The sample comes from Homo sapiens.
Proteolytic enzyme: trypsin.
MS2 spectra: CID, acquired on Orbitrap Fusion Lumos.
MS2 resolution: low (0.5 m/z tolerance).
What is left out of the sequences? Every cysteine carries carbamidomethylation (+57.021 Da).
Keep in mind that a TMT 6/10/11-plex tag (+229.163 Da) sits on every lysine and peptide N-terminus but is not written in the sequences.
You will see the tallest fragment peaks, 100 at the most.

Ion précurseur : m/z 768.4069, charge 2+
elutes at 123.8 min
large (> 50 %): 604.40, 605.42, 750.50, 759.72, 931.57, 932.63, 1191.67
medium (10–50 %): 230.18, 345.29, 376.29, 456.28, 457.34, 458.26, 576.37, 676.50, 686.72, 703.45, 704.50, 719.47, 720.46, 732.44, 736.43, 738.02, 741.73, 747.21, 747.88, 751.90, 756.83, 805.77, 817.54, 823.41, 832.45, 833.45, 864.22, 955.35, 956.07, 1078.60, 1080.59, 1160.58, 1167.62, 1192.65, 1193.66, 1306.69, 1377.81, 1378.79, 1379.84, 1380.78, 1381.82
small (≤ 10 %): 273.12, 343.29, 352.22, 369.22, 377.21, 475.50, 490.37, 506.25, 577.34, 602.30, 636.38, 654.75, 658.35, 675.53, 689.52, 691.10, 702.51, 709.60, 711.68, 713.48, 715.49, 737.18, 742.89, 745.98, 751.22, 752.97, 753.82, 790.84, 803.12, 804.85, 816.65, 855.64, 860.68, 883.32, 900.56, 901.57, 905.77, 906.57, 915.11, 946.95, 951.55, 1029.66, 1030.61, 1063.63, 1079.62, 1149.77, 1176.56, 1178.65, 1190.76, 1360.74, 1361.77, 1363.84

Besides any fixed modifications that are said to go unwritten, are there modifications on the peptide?
Negative.

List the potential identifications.
DLFAFQESPPR
Reliability: 99%
Could also be: none in contention

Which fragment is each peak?
mz,ion
345.29,b1+
352.22,y3-NH3+
369.22,y3+
456.28,y4+
457.34,y4+ M+1
458.26,b2+
658.35,b4-H2O+
676.50,b4+
713.48,y6+
759.72,parent-H2O++
823.41,b5+
931.57,y8+
951.55,b6+
1063.63,b7-NH3+
1078.60,y9+
1079.62,y9+ M+1
1080.59,b7+
1149.77,b8-H2O+
1167.62,b8+
1191.67,y10+
1192.65,y10+ M+1
1361.77,b10+

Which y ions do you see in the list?
y3, y4, y6, y8, y9 and y10.